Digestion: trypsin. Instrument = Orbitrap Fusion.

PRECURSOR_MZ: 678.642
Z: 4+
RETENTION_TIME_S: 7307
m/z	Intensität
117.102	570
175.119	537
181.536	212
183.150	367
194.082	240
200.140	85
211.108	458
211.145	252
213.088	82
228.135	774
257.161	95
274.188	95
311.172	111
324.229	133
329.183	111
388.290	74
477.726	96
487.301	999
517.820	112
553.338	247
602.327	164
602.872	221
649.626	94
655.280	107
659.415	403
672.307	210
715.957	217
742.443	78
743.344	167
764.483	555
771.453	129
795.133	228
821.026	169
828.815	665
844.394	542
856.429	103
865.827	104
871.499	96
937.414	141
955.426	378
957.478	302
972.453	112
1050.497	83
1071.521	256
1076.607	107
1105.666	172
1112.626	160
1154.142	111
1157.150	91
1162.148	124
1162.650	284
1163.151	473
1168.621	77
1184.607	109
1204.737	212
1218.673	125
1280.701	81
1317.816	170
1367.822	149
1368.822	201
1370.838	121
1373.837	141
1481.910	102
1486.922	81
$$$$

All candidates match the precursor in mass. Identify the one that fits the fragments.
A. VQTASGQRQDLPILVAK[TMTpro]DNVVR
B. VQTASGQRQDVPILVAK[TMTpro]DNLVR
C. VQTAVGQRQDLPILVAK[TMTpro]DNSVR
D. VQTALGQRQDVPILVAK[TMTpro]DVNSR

The answer is A. Per candidate, the matched b and y ions number 23 for A, 12 for B, 8 for C and 7 for D.

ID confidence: 0.99
Peak identities:
y1 175.119
y2 274.188
y4 487.301
y5 602.327
y6^2 517.820
y7 1105.666
y7^2 553.338
y8 1204.737
y8^2 602.872
y9 1317.816
y9^2 659.415
y10^2 715.957
y11^2 764.483
y12^2 821.026
y17^3 742.443
y18^3 771.453
y19^3 795.133
y20^3 828.815
y21^3 871.499
b2 228.135
b3 329.183
b10 1071.521
b11 1184.607
y2-17 257.161
b2-17 211.108
b3-18 311.172
a2 200.140
int. LP-28 183.150
int. LP 211.145
int. LPI 324.229